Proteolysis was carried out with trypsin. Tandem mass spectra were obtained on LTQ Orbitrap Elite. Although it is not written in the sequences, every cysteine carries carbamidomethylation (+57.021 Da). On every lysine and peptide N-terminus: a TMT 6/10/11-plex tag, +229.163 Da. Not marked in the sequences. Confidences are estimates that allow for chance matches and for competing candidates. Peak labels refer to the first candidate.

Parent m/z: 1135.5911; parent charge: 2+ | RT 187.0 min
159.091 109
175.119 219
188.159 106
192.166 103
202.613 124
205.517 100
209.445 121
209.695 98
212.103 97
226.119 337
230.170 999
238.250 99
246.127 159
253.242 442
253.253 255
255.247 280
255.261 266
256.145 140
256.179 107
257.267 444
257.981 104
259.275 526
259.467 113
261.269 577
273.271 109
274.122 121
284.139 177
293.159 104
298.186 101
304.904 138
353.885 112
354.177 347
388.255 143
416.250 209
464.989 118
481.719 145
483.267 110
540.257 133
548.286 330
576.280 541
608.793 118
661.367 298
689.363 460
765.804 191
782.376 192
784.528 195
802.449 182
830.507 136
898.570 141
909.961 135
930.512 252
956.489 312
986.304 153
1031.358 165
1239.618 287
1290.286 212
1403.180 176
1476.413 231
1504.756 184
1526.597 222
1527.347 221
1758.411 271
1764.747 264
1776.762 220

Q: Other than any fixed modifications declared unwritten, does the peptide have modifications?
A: None.

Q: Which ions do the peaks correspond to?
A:
ion	m/z
y1	175.12
y7	956.49
y9	1239.62
b1	416.25
b2	576.28
b3	689.36
b4	802.45
b5	930.51
a1	388.26
a2	548.29
a3	661.37
internal PQQ	354.18
internal WPQQ	540.26
imm. W	159.09
intact tag	230.17

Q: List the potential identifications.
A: WCIIQTPWPQQWIER
Confidence: very strong

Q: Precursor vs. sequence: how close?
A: Error +0.3 ppm vs. calculated m/z 1135.5907.